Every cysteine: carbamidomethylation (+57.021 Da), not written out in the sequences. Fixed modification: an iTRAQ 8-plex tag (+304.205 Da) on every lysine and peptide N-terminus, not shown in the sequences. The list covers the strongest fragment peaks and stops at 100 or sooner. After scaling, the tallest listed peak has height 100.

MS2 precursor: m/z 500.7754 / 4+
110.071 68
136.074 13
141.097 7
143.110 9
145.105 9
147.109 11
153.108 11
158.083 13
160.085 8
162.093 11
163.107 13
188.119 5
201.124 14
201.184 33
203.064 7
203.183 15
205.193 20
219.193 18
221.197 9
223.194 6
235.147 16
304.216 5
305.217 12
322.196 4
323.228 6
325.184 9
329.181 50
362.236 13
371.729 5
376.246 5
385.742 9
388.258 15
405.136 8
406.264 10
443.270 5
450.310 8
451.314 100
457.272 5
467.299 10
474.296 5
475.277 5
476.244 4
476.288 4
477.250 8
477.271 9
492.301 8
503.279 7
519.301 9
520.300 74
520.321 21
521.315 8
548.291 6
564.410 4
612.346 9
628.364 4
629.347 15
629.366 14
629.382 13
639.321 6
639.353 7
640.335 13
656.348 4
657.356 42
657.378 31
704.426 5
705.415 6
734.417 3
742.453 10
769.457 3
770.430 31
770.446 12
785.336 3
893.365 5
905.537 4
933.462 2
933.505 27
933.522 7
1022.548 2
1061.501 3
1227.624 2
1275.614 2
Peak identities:
451.314,y1 +K
564.410,y2 +I
406.264,b1 +T
520.300,b2 +N
657.356,b3 +H
329.181,b3^2
770.446,b4 +I
933.505,b5 +Y
476.244,y6-17^2
503.279,b2-17
639.353,b3-18
640.335,b3-17
492.301,a2
629.366,a3
742.453,a4
203.064,int(SD)
110.071,imm(H)
136.074,imm(Y)
Assignment: TNHIYVSSDDIK
Match confidence: 99%
Runners-up: n/a
Mods: only the fixed ones | Molecular formula: C74[13C]14H142N22[15N]2O28 | Monoisotopic mass: 1999.0836 Da | Precursor error: -5.5 ppm | Matched intensity: 45% | Bond coverage: 7 of 11 | Protein match: MPN domain-containing protein (PRPF8, A0ABI8AJX8) | Taxon: Felis catus | Neutral mass: 1999.072 Da

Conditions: The sample under study is from Felis catus. The sample: time: 7 days post-infection. Proteolytic enzyme: trypsin. Run on TripleTOF 5600.